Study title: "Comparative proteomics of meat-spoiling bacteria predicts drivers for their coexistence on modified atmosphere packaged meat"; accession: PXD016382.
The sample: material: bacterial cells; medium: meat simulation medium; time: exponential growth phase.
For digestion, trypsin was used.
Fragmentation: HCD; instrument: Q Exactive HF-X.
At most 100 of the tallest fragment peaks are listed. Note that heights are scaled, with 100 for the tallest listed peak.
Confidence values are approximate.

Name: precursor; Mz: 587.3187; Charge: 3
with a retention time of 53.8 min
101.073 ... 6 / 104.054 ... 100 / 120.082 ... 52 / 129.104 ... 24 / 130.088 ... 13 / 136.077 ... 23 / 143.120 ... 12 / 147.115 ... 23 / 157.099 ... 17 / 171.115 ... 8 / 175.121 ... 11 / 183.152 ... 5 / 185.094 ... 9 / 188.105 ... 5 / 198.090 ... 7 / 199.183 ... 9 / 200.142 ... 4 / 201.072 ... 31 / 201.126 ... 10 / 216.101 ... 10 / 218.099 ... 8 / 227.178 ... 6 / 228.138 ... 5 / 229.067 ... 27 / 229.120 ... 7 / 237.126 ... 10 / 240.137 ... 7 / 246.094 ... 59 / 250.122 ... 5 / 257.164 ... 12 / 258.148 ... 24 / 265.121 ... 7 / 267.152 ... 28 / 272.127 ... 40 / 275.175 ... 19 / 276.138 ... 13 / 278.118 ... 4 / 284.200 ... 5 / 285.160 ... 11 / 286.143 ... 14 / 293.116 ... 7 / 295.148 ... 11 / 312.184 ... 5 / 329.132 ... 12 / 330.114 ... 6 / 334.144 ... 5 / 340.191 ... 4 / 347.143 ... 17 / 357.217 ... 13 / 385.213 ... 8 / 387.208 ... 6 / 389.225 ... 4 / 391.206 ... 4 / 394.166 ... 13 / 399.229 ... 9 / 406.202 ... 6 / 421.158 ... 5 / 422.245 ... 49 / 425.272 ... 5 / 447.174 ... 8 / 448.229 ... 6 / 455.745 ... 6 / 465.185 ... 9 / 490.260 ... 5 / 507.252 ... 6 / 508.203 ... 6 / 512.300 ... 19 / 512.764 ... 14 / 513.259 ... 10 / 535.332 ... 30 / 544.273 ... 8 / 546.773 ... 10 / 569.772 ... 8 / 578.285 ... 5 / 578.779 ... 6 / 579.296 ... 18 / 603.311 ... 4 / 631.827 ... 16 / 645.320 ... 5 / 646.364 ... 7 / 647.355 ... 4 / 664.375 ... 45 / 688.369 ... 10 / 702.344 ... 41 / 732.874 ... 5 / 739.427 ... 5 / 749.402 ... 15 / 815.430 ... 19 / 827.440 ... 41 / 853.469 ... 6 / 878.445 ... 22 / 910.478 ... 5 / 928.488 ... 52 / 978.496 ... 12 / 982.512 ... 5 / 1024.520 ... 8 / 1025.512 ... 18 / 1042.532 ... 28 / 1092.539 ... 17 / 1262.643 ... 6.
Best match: VGDLLGINYLGTHTMR
ID confidence: firm
Next best: none found
Modified residues: none | Theoretical neutral mass: 1758.9087 Da | Source protein: Integrase/recombinase plasmid associated, putative (C122C_0165, A0ABP2B524) | Position in protein: 129-144 | Neutral mass: 1758.934 Da | Residues the ladder does not order: V1-G2, H13-M15
Peak annotations: 104.054 M immonium, 129.104 a2, 136.077 Y immonium, 157.099 b2, 175.121 y1, 272.127 b3, 284.200 int(LLG), 285.160 int(GIN), 286.143 int(GDL), 357.217 a4, 385.213 b4, 544.273 y4, 546.773 y9(2+), 603.311 y10(2+), 631.827 y11(2+), 645.320 y5, 688.369 y12(2+), 702.344 y6, 815.430 y7, 928.488 b9-NH3, 978.496 y8, 1092.539 y9, 1262.643 y11
Likely interfering peptide: SPITAYFENNLSLHR [z=3] - 185.094 b2, 312.184 y2, 399.229 b4, 512.300 y4, 739.427 y6, 853.469 y7, 982.512 y8